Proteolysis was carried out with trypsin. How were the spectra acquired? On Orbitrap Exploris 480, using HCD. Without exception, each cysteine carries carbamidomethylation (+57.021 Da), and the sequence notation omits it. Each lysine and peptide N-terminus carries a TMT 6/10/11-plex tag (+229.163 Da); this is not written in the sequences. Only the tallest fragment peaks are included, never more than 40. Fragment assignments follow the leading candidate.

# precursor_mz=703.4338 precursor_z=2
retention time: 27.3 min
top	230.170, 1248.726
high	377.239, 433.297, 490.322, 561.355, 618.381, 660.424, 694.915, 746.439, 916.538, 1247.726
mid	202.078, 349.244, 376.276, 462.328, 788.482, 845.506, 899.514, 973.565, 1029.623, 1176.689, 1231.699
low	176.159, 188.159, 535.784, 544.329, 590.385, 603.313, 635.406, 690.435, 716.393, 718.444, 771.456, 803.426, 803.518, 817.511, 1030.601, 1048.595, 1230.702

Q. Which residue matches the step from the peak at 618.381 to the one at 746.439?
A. The residue mass of glutamine (Q) is 128.059, which matches the gap of 128.058.

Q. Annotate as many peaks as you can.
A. 376.276 y1, 433.297 y2, 561.355 y3, 660.424 y4, 788.482 y5, 916.538 y6, 1029.623 y7, 377.239 b1, 490.322 b2, 618.381 b3, 746.439 b4, 845.506 b5, 973.565 b6, 544.329 y3-NH3, 771.456 y5-NH3, 899.514 y6-NH3, 349.244 a1, 462.328 a2, 590.385 a3, 718.444 a4, 817.511 a5, 694.915 precursor-NH3++, 230.170 tag ion

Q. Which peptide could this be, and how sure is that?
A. FIQQVQGK
ID confidence: secure, 99%

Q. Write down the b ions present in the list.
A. b1, b2, b3, b4, b5 and b6.

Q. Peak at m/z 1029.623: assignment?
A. The peak at m/z 1029.623 is assigned to y7, which represents the last 7 residues (IQQVQGK), charge 1+.

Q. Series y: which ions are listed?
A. y1, y2, y3, y4, y5, y6 and y7.